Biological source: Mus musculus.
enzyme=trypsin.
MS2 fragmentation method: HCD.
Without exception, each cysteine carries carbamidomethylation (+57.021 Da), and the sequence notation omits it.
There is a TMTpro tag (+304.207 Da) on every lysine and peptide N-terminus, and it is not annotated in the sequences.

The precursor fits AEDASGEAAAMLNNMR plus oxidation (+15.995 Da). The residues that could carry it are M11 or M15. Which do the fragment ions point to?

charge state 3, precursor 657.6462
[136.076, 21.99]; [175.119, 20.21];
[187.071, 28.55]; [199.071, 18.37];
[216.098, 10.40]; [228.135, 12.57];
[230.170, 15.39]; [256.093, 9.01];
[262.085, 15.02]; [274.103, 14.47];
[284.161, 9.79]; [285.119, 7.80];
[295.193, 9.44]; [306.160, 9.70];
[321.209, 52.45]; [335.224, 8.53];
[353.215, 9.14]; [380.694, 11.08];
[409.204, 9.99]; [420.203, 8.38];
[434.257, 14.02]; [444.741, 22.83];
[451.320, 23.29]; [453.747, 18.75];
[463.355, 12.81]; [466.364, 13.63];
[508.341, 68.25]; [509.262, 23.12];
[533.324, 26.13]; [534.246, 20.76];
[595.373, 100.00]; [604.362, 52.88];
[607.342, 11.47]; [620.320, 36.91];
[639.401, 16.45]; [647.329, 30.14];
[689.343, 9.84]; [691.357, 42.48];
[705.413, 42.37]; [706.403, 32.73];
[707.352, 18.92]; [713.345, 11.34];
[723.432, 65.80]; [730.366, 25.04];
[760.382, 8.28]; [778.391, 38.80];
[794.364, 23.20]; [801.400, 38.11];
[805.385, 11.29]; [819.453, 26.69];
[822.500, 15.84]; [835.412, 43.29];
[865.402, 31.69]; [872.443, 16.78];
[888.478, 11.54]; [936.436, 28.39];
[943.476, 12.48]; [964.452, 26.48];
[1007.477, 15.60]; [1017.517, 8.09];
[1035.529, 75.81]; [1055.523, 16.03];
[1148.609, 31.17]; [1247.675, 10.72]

Evidence: y2 at 306.160, y4 at 534.246 and y5 at 647.329. Fits M11. Does not fit M15. Site = M11; peptide = AEDASGEAAAM(+15.99)LNNMR.

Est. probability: 98%
Annotated peaks:
ion	m/z
y1	175.119
internal-ASG	216.098
internal-DAS-H2O	256.093
internal-DAS	274.103
y2	306.160
y3	420.203
y4	534.246
b3	620.320
y5	647.329
b4	691.357
y6-CH4SO	730.366
b5-H2O	760.382
b5	778.391
y6	794.364
y7-CH4SO	801.400
b6	835.412
y7	865.402
y8-CH4SO	872.443
y8	936.436
y9-CH4SO	943.476
b7	964.452
y9	1007.477